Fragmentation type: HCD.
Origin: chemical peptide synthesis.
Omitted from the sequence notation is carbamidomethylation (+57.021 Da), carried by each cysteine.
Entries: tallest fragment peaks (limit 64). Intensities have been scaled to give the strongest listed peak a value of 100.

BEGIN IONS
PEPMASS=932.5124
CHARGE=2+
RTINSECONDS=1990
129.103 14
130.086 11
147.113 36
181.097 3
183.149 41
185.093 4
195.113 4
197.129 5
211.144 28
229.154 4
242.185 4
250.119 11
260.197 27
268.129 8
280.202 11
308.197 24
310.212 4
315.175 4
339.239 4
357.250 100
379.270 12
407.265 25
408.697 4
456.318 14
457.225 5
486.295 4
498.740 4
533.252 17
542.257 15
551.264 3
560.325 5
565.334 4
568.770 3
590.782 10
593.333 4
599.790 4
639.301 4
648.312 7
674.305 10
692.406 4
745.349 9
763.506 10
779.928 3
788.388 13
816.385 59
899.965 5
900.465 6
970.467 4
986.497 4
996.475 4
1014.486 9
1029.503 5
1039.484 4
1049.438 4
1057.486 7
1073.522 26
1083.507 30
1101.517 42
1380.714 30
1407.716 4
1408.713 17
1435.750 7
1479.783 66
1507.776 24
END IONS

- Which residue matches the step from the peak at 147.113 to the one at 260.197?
  Measured gap 113.084 versus residue mass 113.084: a match to leucine or isoleucine (L/I).

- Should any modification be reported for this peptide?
  None.

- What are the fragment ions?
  {"147.113": "y1 +K", "260.197": "y2 +L", "357.250": "y3 +P", "456.318": "y4 +V", "763.506": "y7 +PPI", "315.175": "b3 +TGR", "674.305": "b6 +ETE", "745.349": "b7 +A", "816.385": "b8 +A", "457.225": "b9 2+ +P", "1014.486": "b10 +T", "1101.517": "b11 +S", "551.264": "b11 2+", "599.790": "b12 2+ +P", "648.312": "b13 2+ +P", "1408.713": "b14 +I", "1507.776": "b15 +V", "129.103": "y1-H2O", "130.086": "y1-NH3", "242.185": "y2-H2O", "339.239": "y3-H2O", "996.475": "b10-H2O", "498.740": "b10-H2O 2+", "1083.507": "b11-H2O", "542.257": "b11-H2O 2+", "590.782": "b12-H2O 2+", "788.388": "a8", "986.497": "a10", "1073.522": "a11", "1380.714": "a14", "1479.783": "a15", "183.149": "internal-PI-CO", "185.093": "internal-SP", "195.113": "internal-PP", "197.129": "internal-VP", "211.144": "internal-PI", "308.197": "internal-PPI", "310.212": "internal-PIV", "407.265": "internal-PPIV", "593.333": "internal-PTSPPI"}

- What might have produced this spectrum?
  TGRETEAAPTSPPIVPLK 0.99

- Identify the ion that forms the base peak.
  The ion at m/z 357.250 is y3, corresponding to the last 3 residues (PLK), charge 1+.

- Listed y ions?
  y1, y2, y3, y4 and y7.

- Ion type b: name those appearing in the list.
  b3, b6, b7, b8, b9, b10, b11, b12, b13, b14 and b15.